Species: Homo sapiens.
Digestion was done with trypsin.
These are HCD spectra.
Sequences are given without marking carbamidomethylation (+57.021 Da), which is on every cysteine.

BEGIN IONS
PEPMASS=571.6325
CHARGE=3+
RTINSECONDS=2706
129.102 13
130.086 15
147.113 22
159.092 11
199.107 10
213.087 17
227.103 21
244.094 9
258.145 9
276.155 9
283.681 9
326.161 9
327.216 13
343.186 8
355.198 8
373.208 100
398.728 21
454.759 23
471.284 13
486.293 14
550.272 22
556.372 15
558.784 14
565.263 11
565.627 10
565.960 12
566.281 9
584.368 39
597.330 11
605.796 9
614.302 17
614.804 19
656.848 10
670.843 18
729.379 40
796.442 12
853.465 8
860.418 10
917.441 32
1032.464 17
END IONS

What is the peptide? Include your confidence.
WRKLPDGMDQLPEK
Reliability: 99%

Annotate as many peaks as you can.
y3 373.208, y6 729.379, b4 584.368, y8 917.441, y1 147.113, b9++ 550.272, int. PE 227.103, b6++ 398.728, b10++ M+1 614.804, b11++ 670.843, b10++ 614.302, int. PD 213.087, y9 1032.464, y1-NH3 130.086, a4 556.372, y4 486.293, y1-H2O 129.102, b3 471.284, p-NH3+++ 565.960, b6 796.442, y10++ 565.263, immonium W 159.092, y5-NH3 597.330, int. PE-CO 199.107, y7 860.418, p-H2O+++ 565.627, int. DQ 244.094, b4-H2O++ 283.681, y2 276.155, y2-H2O 258.145, b2-NH3 326.161, b7 853.465, b2 343.186, y3-H2O 355.198

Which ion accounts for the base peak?
The peak at m/z 373.208 is the ion y3, which here means the last 3 residues (PEK), charge 1+.

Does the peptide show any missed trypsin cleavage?
Cleavage did not occur after R2 and K3; the total is 2.

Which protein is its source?
MORC family CW-type zinc finger protein 3 (MORC3, Q14149), residues 419 to 432.